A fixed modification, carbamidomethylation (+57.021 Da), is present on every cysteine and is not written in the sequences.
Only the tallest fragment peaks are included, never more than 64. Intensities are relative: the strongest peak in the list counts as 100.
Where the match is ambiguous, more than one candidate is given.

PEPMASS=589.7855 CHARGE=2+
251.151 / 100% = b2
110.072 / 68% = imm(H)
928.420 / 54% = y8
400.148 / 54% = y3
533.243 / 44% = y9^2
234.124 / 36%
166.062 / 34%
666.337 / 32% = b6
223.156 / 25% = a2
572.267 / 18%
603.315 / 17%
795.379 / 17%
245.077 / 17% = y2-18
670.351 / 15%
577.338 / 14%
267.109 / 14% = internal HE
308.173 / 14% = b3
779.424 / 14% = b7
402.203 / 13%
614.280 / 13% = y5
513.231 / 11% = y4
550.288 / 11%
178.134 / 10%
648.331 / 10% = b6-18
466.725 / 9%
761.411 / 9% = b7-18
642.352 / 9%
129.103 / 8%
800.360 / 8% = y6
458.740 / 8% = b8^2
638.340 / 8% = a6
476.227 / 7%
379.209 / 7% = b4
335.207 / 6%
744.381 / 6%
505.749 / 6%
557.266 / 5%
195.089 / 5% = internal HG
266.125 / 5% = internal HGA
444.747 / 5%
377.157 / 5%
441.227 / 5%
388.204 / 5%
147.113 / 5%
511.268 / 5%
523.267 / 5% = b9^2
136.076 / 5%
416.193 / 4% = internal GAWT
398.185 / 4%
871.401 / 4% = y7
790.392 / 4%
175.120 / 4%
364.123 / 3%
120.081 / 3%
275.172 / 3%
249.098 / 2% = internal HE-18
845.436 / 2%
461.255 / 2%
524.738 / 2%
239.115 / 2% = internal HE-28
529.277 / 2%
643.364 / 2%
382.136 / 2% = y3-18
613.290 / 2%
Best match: LHGAWTLHED [99%]
Modifications: none | Monoisotopic mass: 1177.5516 Da | Error: +4.1 ppm | Share of listed intensity explained: 64% | Taxon: Homo sapiens | Measured neutral mass: 1177.556 Da

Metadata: The sample was prepared from Homo sapiens. Precursors were fragmented using HCD.